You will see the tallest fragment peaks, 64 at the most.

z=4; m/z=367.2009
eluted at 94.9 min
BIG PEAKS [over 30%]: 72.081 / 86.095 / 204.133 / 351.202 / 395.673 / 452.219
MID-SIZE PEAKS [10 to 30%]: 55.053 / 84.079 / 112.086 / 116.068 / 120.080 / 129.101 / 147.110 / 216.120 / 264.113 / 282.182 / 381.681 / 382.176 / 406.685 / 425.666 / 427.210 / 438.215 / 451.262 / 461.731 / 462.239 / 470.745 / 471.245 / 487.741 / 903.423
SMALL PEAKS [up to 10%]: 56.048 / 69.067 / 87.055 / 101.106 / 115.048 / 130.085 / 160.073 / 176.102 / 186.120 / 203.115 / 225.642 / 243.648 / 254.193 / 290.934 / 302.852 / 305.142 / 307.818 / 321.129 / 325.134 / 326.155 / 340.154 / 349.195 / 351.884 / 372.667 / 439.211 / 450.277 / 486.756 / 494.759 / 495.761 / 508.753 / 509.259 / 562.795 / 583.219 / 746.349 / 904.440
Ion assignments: 204.133 is y2 +GK, 351.202 is y3 +F, 176.102 is y3^2, 450.277 is y4 +V, 225.642 is y4^2, 282.182 is y5^2 +I, 470.745 is y8^2 +PE[Cation:Ca]L, 562.795 is y10^2 +AL, 903.423 is b9, 129.101 is y1-H2O, 130.085 is y1-NH3, 461.731 is y8-H2O^2, 462.239 is y8-NH3^2, 72.081 is immonium V, 86.095 is immonium L/I, 87.055 is immonium N, 101.106 is immonium K, 120.080 is immonium F, 471.245 is y8^2 isotope
Putative peptide: LGGNALPELIVFGK with a calcium ion in place of two protons (+37.947 Da); the site is not settled - about even

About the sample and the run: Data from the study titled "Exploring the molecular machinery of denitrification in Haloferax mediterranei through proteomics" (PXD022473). Sampled organism(s): Haloferax mediterranei ATCC 33500. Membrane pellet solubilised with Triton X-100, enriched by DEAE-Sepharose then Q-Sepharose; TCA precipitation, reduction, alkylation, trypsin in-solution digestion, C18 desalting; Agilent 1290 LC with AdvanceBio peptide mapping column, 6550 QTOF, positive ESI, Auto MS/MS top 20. The sample: strain: R-4 (ATCC 33500); material: membrane fraction (detergent micelles); genotype: wild type; treatment: anaerobic with 50 mM nitrate (denitrifying); time: 6 days anaerobic incubation; medium: 20% salt water with 0.5% yeast extract; extract: Triton X-100 solubilised membrane proteins; method: reversed-phase peptide LC, positive ESI QTOF, Auto MS/MS. Proteolysis was carried out with trypsin. Dissociation method: CID.